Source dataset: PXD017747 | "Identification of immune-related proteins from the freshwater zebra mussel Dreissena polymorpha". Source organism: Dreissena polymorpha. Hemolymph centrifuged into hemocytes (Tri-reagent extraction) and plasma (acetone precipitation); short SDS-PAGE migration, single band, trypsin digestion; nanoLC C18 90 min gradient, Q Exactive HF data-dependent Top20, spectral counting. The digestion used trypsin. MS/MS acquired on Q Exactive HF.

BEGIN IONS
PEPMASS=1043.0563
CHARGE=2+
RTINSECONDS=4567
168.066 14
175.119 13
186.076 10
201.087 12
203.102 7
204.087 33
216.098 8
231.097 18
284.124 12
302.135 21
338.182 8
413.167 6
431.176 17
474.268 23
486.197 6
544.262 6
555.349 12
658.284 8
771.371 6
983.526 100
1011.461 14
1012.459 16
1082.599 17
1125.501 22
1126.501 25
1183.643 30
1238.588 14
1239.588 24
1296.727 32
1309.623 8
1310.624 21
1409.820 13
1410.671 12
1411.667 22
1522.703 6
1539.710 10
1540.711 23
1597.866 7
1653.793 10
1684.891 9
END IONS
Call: AETVSGMILTVPGANAVPTTR 99%
Molecular formula: C89H153N25O30S
Calculated monoisotopic mass: 2084.0936 Da
Explained intensity: 49%
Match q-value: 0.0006
From protein: Uncharacterized protein (DPMN_108715, A0A9D4K9F4)
Position in protein: 87-107
Termini: one end was not made by the enzyme
Identified fragments: {"y10": 983.526, "y13": 1296.727, "y12": 1183.643, "y4": 474.268, "b3": 302.135, "int. ET": 231.097, "y11": 1082.599, "y14": 1409.820, "y1": 175.119, "b3-18": 284.124, "b2": 201.087, "y17": 1684.891, "b7-18": 658.284, "y16": 1597.866, "int. TT": 203.102, "b8-18": 771.371}